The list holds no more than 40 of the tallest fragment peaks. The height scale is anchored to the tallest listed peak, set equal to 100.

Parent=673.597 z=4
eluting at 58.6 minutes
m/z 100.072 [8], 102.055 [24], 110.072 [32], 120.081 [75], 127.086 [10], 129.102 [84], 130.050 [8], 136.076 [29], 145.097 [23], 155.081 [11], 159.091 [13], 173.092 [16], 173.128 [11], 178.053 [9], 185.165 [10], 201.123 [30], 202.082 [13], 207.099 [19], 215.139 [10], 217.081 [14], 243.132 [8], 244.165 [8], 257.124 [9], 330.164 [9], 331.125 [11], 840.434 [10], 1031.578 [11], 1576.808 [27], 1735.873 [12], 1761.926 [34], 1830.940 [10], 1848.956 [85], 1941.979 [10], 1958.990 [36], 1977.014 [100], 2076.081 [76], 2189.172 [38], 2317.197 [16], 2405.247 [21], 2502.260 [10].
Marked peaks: y8+ = 1031.578 | y13+ = 1576.808 | y15+ = 1761.926 | y16+ = 1848.956 | y17+ = 1977.014 | y18+ = 2076.081 | y19+ = 2189.172 | y21+ = 2405.247 | y22+++ = 840.434 | b2+ = 173.092 | y16-H2O+ = 1830.940 | y17-H2O+ = 1958.990 | y22-NH3+ = 2502.260 | b2-H2O+ = 155.081 | a2+ = 145.097 | IS-CO internal = 173.128 | IS internal = 201.123 | NS internal = 202.082 | EL-CO internal = 215.139 | SE internal = 217.081 | EL internal = 243.132 | SEL internal = 330.164 | NSE internal = 331.125 | immonium E = 102.055
Ranking:
1. ATNSELVQSGKSEISELRRTMQNL, strong
Share of listed intensity explained: 65%
Backbone bonds with an ion: 9 of 23
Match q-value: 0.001
Residues the ladder does not order: A1-T2, S4-E5, G10-K11, S12-E16, L17-L24

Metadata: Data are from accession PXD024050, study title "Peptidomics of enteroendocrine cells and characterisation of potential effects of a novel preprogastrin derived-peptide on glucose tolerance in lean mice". The analysed material came from Mus musculus. Protease: none. The mass spectrometer was Q Exactive.